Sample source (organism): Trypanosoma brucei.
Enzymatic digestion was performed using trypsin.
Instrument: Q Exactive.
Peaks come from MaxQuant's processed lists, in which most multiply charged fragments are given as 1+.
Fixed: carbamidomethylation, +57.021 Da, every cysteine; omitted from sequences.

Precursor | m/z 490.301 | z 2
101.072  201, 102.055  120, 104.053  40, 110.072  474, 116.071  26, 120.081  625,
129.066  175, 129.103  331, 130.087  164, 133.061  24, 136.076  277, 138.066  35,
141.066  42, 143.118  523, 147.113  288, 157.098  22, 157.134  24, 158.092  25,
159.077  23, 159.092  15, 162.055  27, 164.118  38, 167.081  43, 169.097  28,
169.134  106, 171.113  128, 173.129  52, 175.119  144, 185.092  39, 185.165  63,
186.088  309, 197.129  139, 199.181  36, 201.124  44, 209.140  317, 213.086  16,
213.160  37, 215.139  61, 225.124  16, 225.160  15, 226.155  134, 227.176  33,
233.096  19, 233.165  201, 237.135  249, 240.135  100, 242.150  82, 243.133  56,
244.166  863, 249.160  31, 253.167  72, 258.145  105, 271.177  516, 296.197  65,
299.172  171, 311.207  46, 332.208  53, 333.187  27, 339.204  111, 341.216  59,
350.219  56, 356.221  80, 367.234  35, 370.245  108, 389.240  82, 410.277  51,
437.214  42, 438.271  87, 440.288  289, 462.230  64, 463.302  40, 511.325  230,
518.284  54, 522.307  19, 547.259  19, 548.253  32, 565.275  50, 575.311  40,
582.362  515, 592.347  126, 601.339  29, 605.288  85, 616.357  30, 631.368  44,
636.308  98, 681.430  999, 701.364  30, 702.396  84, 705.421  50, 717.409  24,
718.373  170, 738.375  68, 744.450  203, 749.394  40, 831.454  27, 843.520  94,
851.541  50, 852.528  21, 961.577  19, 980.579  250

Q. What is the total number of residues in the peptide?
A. The peptide is 11 residues long.

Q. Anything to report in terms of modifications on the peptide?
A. None.

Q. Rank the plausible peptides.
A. GAGIVAAPVPK
Chance of being right: 99%

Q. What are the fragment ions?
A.
681.430 → y7
244.166 → y2
271.177 → a4
582.362 → y6
129.103 → y1-18
186.088 → b3
440.288 → y4
147.113 → y1
511.325 → y5
101.072 → a2
129.066 → b2
299.172 → b4
130.087 → y1-17
226.155 → y2-18
339.204 → int. VAAP
240.135 → int. AAP
242.150 → int. AGI
341.216 → y7^2
851.541 → y9
158.092 → a3
522.307 → b7-18

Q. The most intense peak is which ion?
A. The annotation at m/z 681.430 is y7, which stands for the last 7 residues (VAAPVPK), charge 1+.

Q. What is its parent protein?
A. Small ribosomal subunit protein uS5 (Tb10.61.1960, Q388D3), residues 185 to 195.